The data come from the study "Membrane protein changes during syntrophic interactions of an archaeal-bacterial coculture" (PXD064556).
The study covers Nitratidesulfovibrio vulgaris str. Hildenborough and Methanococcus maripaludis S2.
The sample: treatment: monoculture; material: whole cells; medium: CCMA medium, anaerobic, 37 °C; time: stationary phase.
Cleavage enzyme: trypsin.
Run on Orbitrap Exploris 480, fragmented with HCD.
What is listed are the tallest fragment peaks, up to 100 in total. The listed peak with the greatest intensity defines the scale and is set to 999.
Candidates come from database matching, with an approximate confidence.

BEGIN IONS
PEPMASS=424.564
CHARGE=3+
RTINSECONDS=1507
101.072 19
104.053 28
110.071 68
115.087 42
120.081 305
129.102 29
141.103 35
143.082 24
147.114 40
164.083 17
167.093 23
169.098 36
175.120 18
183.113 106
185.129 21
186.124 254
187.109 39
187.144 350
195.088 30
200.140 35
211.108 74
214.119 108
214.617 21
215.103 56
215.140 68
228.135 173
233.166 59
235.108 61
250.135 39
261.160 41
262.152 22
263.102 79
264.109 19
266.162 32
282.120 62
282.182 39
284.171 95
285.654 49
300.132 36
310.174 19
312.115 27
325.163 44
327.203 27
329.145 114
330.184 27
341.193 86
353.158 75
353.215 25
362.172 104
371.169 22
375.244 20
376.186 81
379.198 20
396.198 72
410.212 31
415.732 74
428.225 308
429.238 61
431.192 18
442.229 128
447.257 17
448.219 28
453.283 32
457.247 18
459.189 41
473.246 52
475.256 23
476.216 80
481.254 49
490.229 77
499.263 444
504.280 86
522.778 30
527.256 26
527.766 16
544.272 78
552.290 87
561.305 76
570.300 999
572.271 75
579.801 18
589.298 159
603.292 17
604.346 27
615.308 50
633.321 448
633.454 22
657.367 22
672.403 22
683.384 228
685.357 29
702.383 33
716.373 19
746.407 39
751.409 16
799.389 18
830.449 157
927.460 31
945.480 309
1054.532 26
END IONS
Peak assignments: y1 +K = 147.114; y2 +H = 284.171; y3 +G = 341.193; y4 +S = 428.225; y4²⁺ = 214.617; y5 +A = 499.263; y5²⁺ = 250.135; y6 +A = 570.300; y6²⁺ = 285.654; y7 +I = 683.384; y8 +F = 830.449; y8²⁺ = 415.732; y9 +D = 945.480; y9²⁺ = 473.246; y10²⁺ +V = 522.778; y11²⁺ +N = 579.801; b2 +LN = 228.135; b3 +V = 327.203; b4 +D = 442.229; b5 +F = 589.298; b6 +I = 702.383; y1-H2O = 129.102; y2-H2O = 266.162; y4-H2O = 410.212; y5-H2O = 481.254; y6-H2O = 552.290; b2-NH3 = 211.108; b3-NH3 = 310.174; b5-NH3 = 572.271; b6-NH3 = 685.357; a2 = 200.140; a5 = 561.305; int AA-CO = 115.087; int AA = 143.082; int GH-CO = 167.093; int IA = 185.129; int NV-CO = 186.124; int VD-CO = 187.109; int GH = 195.088; int NV = 214.119; int VD = 215.103; int FI-CO = 233.166; int DF-CO = 235.108; int FI = 261.160; int DF = 263.102; int SGH-H2O = 264.109; int SGH = 282.120; int NVD = 329.145; int ASGH = 353.158; int VDF = 362.172; int DFI = 376.186; int VDFI = 475.256; int NVDF = 476.216; immonium H = 110.071; immonium F = 120.081
Candidate: LNVDFIAASGHK
Confidence: confident, 99%
Modifications: none
Elemental formula: C57H90N16O17
Matched intensity: 72%
Bonds covered: 11 of 11
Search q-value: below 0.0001
From protein: O-phospho-L-seryl-tRNA:Cys-tRNA synthase (MMP1240, Q6LXV6)
Protein positions: 207-218
Taxon: Methanococcus maripaludis
Residues whose order the peaks leave open: none